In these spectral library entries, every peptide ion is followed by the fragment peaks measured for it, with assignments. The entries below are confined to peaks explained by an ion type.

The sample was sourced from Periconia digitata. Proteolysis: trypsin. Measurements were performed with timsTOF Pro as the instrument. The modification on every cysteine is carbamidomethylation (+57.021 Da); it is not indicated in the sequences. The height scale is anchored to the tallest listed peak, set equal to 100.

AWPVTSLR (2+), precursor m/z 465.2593
375.229 ... 1 (y3)
476.276 ... 18 (y4)
575.348 ... 17 (y5)
655.373 ... 4 (y6-NH3)
672.399 ... 100 (y6)
Assignment confidence: 99%

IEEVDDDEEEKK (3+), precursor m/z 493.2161
443.245 ... 2 (a4)
446.700 ... 4 (y7²⁺)
471.242 ... 2 (b4)
487.222 ... 3 (precursor-H2O³⁺)
504.214 ... 6 (y8²⁺)
533.284 ... 5 (y4)
586.261 ... 3 (b5)
644.325 ... 6 (y5-H2O)
662.326 ... 4 (y5)
674.276 ... 7 (y11-NH3²⁺)
777.350 ... 13 (y6)
892.383 ... 15 (y7)
989.397 ... 8 (y8-H2O)
1007.406 ... 49 (y8)
1106.488 ... 21 (y9)
1218.514 ... 36 (y10-NH3)
1235.524 ... 81 (y10)
1346.540 ... 52 (y11-H2O)
1364.563 ... 100 (y11)
1477.641 ... 29 (precursor)
Assignment confidence: 99%

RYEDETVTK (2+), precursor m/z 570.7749
564.237 ... 5 (b4)
693.280 ... 2 (b5)
776.320 ... 1 (b6-H2O)
794.332 ... 5 (b6)
865.402 ... 4 (a7)
893.394 ... 7 (b7)
966.449 ... 1 (a8)
994.443 ... 2 (b8)
1140.544 ... 100 (precursor)
Assignment confidence: 99%